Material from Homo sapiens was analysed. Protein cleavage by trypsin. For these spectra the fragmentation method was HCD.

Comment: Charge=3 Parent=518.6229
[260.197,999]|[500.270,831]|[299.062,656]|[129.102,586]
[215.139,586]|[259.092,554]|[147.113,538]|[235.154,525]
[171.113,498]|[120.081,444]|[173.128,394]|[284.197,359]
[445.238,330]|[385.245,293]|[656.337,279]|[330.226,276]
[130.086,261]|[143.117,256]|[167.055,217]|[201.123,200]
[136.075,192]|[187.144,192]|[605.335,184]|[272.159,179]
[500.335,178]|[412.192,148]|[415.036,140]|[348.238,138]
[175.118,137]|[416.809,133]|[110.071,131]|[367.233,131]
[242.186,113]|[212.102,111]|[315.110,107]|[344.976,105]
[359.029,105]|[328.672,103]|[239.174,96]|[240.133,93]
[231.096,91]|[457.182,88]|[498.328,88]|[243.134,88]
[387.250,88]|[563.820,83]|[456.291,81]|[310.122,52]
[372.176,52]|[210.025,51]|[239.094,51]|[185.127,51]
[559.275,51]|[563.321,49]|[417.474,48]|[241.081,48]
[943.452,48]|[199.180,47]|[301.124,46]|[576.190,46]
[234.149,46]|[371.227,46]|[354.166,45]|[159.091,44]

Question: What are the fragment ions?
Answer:
- y1 +K, 147.113
- y2 +S, 234.149
- y4 +PN, 445.238
- y5 +N, 559.275
- y6 +P, 656.337
- y6++, 328.672
- y9 +TDA, 943.452
- b2 +SI, 201.123
- b3 +A, 272.159
- b4 +L, 385.245
- b5 +L, 498.328
- y1-H2O, 129.102
- y1-NH3, 130.086
- b4-H2O, 367.233
- a2, 173.128

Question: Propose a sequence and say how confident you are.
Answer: SIALLLTDAPNPNSK, probability 0.99